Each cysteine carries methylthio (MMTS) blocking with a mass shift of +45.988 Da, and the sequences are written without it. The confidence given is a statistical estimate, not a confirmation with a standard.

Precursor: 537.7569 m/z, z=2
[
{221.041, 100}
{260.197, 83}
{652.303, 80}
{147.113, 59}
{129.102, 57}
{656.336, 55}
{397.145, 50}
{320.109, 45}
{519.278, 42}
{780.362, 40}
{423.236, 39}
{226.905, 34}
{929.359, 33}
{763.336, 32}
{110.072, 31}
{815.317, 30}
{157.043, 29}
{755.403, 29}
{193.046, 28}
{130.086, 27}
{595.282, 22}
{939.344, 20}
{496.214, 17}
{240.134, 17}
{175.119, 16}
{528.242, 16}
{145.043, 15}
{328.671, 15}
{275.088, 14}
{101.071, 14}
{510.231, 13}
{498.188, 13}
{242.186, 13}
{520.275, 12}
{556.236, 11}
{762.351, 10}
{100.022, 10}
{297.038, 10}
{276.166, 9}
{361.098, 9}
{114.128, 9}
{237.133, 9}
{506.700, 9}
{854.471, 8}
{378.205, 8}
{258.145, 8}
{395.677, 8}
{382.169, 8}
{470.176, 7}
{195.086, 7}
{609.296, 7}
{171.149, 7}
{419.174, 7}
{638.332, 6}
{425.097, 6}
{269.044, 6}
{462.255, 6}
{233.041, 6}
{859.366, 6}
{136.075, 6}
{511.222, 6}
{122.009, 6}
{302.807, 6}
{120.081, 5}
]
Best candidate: ACVVHGSDLK
P(correct): 99%
PTMs: only the fixed ones
Elemental formula: C44H75N13O14S2
Calculated mass: 1073.4998 Da
Explained intensity: 54%
Cleavages seen: 7 of 9
Neutral mass: 1073.499 Da
What each peak is:
110.072,imm. H
129.102,y1-H2O
130.086,y1-NH3
147.113,y1
193.046,a2
195.086,int HG
221.041,b2
237.133,int VH
242.186,y2-H2O
260.197,y2
320.109,b3
328.671,y6²⁺
378.205,y7²⁺
397.145,int HGSD
419.174,b4
462.255,y4
519.278,y5
528.242,a5
556.236,b5
656.336,y6
755.403,y7
815.317,b8
854.471,y8

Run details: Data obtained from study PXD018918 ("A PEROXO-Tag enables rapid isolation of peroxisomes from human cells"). The biological material was derived from Homo sapiens. Recorded for this sample: strain: HEK293T; material: whole-cell lysate; extract: none (whole-cell digest); pool: Control-PEROXO and HA-PEROXO cells combined, high pH fractionated. Peptides were generated by digestion with trypsin. Analysis was carried out on Q Exactive HF-X.